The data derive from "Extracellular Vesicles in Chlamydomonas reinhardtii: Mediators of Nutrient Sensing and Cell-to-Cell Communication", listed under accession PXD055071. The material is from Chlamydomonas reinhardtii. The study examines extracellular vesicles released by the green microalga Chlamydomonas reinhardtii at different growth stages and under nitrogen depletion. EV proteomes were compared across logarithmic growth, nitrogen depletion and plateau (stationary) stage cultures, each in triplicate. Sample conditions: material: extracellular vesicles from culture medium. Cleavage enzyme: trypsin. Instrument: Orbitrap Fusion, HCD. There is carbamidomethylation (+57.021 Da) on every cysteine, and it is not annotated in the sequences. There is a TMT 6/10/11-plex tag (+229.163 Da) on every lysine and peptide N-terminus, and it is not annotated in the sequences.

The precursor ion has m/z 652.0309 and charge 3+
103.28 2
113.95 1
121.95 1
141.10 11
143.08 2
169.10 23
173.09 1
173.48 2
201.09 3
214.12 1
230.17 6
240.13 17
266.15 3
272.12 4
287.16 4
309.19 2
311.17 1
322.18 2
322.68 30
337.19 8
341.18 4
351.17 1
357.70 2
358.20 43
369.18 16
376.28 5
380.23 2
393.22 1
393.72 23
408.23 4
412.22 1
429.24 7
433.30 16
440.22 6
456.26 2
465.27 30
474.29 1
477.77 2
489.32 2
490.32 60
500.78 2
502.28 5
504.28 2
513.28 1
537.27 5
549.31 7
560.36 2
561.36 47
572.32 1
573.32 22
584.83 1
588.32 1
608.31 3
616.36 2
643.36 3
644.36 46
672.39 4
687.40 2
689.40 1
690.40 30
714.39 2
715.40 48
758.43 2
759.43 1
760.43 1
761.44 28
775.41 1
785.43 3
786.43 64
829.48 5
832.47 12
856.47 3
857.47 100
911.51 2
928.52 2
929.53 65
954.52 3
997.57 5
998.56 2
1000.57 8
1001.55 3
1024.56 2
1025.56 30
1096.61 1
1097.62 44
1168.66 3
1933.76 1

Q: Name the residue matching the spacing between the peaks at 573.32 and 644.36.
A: Gap 71.04: alanine (A), residue mass 71.04.

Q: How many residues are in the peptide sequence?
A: A total of 19 residues.

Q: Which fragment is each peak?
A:
- 141.10: int(AP-CO)
- 143.08: int(AA)
- 169.10: int(AP)
- 173.09: int(AE-CO)
- 201.09: int(AE)
- 214.12: int(AAA)
- 230.17: tag ion
- 240.13: int(AAP)
- 266.15: int(PAP)
- 272.12: int(AAE)
- 311.17: int(AAAP)
- 337.19: y5-NH3++
- 369.18: int(PAAE)
- 376.28: y1
- 408.23: y7-NH3++
- 433.30: y2
- 440.22: int(PAAEA)
- 456.26: y8-H2O++
- 465.27: y8++
- 474.29: a4
- 490.32: y3
- 500.78: y9++
- 502.28: b4
- 537.27: int(PAPAAE)
- 549.31: y10++
- 561.36: y4
- 573.32: b5
- 584.83: y11++
- 644.36: b6
- 672.39: y5-H2O
- 687.40: a7
- 690.40: y5
- 715.40: b7
- 758.43: a8
- 761.44: y6
- 786.43: b8
- 829.48: a9
- 832.47: y7
- 857.47: b9
- 911.51: y8-H2O
- 929.53: y8
- 954.52: b10
- 1000.57: y9
- 1025.56: b11
- 1097.62: y10
- 1168.66: y11

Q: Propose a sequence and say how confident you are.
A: SGGAAAAAAPAPAAEAGGK
How sure: 0.99
Other candidates: nothing close

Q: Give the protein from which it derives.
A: Uncharacterized protein (CHLRE_06g273600v5, A8HVK4), residues 158 to 176.

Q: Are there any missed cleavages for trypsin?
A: No missed cleavages.